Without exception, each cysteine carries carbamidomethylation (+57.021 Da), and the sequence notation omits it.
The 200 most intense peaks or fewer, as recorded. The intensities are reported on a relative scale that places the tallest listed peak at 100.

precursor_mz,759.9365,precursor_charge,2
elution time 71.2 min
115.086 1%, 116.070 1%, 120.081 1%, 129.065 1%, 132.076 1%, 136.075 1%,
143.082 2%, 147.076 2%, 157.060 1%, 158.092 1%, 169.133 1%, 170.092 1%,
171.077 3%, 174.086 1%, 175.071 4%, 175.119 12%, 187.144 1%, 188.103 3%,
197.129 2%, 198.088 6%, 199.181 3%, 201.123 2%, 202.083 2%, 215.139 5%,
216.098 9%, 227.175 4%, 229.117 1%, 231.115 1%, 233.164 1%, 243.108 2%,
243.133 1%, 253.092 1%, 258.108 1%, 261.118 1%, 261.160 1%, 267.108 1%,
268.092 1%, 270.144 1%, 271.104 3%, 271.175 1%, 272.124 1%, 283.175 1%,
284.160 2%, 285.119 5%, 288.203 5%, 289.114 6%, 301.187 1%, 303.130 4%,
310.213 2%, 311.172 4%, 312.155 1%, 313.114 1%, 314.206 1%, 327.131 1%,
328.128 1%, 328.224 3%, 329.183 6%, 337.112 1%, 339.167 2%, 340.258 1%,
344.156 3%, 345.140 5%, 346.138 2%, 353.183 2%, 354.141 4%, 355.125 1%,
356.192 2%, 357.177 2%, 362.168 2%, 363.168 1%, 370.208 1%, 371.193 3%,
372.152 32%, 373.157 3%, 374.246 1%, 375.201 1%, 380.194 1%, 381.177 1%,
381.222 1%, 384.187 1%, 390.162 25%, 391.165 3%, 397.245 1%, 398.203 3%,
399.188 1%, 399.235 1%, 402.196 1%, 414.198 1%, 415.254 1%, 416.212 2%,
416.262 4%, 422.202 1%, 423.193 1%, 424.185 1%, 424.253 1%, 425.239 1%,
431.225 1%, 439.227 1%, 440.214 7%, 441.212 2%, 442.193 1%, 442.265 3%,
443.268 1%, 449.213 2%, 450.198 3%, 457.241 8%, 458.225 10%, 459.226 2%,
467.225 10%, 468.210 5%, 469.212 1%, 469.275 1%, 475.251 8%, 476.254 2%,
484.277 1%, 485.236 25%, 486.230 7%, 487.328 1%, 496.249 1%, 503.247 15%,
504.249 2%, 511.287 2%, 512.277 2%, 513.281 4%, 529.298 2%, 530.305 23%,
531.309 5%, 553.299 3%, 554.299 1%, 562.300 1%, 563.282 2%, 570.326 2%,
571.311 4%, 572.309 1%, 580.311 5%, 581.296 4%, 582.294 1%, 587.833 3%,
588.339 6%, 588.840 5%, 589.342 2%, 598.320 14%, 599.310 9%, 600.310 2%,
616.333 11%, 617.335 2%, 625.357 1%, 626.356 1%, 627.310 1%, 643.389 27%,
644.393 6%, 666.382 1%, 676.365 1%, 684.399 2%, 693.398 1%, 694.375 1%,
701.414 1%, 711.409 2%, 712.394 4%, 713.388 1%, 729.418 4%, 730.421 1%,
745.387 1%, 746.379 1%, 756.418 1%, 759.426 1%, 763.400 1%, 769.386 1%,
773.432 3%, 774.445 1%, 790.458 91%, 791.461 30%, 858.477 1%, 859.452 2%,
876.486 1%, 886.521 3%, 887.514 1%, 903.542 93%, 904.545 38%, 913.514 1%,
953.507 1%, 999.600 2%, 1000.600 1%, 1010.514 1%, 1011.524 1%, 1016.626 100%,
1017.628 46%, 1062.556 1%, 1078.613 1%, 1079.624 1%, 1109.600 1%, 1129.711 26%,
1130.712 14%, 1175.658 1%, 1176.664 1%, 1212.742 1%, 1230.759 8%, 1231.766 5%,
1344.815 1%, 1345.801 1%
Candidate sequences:
#1 SSNTLLIFINQIR (prob. 99%)
Theoretical neutral mass: 1517.8566 Da | Precursor error: +1.2 ppm | Intensity explained: 81% | Observed mass: 1517.858 Da | Residues whose order the peaks leave open: none
Annotation: 120.081: imm(F), 147.076: a2+, 157.060: b2-H2O+, 158.092: y1-NH3+, 174.086: int SN-CO, 175.071: b2+, 175.119: y1+, 187.144: int TL-CO, 188.103: int NT-CO, 197.129: int TL-H2O, 198.088: int NT-H2O, 199.181: int LL-CO, 202.083: int SN, 215.139: int TL, 216.098: int NT, 227.175: int LL, 233.164: int IF-CO, 243.108: int NQ, 261.118: a3+, 261.160: int IF, 271.104: b3-H2O+, 271.175: y2-NH3+, 285.119: int SNT-H2O, 288.203: y2+, 289.114: b3+, 303.130: int SNT, 310.213: int TLL-H2O, 311.172: int NTL-H2O, 328.224: int TLL, 329.183: int NTL, 340.258: int LLI, 356.192: int INQ, 362.168: a4+, 363.168: a4+ isotope, 372.152: b4-H2O+, 373.157: b4-H2O+ isotope, 374.246: int LIF, 375.201: int FIN, 390.162: b4+, 391.165: b4+ isotope, 399.235: y3-NH3+, 416.212: int SNTL, 416.262: y3+, 442.265: int NTLL, 443.268: int NTLL isotope, 469.275: int INQI, 475.251: a5+, 476.254: a5+ isotope, 485.236: b5-H2O+, 487.328: int LLIF, 503.247: b5+, 504.249: b5+ isotope, 513.281: y4-NH3+, 530.305: y4+, 531.309: y4+ isotope, 588.339: a6+, 589.342: a6+ isotope, 598.320: b6-H2O+, 599.310: b6-NH3+, 600.310: b6-NH3+ isotope, 616.333: b6+, 617.335: b6+ isotope, 626.356: y5-NH3+, 643.389: y5+, 644.393: y5+ isotope, 701.414: a7+, 711.409: b7-H2O+, 712.394: b7-NH3+, 713.388: b7-NH3+ isotope, 729.418: b7+, 730.421: b7+ isotope, 773.432: y6-NH3+, 774.445: y6-NH3+ isotope, 790.458: y6+, 791.461: y6+ isotope, 858.477: b8-H2O+, 859.452: b8-NH3+, 876.486: b8+, 886.521: y7-NH3+, 887.514: y7-NH3+ isotope, 903.542: y7+, 904.545: y7+ isotope, 999.600: y8-NH3+, 1000.600: y8-NH3+ isotope, 1016.626: y8+, 1017.628: y8+ isotope, 1129.711: y9+, 1130.712: y9+ isotope, 1212.742: y10-H2O+, 1230.759: y10+, 1231.766: y10+ isotope

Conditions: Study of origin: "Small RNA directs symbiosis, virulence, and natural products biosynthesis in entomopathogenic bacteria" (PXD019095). The sample derives from Photorhabdus laumondii. The proteins underwent trypsin digestion. What were the spectra measured on? Q Exactive.